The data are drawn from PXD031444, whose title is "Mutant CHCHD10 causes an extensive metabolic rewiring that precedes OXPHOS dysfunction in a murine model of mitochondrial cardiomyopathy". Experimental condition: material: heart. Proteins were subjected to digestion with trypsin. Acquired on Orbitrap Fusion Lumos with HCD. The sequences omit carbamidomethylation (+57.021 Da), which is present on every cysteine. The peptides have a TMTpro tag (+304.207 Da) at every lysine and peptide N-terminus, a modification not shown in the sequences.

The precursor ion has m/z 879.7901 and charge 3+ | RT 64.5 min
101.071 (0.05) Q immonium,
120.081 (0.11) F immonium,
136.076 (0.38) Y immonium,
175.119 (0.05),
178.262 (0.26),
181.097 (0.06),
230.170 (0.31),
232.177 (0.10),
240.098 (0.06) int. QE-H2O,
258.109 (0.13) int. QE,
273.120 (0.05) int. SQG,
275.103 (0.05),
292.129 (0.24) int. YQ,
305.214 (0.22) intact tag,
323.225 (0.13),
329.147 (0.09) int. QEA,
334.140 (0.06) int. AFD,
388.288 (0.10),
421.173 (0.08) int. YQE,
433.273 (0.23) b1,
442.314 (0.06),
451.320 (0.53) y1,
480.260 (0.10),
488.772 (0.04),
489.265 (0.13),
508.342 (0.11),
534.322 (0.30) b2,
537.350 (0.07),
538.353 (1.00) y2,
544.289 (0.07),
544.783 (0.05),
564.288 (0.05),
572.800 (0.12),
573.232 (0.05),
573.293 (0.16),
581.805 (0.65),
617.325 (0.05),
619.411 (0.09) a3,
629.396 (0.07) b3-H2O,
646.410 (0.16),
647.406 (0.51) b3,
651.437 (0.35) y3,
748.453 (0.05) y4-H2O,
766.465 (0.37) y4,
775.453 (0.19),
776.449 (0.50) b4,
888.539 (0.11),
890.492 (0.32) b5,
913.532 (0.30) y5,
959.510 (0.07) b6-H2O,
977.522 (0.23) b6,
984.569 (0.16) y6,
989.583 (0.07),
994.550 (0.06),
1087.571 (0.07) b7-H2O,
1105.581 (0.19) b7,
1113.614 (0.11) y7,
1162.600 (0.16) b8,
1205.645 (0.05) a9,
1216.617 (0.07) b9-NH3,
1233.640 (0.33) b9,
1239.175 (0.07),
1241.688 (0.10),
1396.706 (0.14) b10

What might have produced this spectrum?
QTIENSQGAYQEAFDISK [0.90]

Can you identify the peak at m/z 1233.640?
The peak at m/z 1233.640 comes from b9, that is, the first 9 residues (QTIENSQGA), charge 1+.

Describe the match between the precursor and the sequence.
m/z calculated: 879.7932. Resulting error: -3.6 ppm.

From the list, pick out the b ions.
b1, b2, b3, b4, b5, b6, b7, b8, b9 and b10.

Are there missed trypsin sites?
Missed cleavages: none.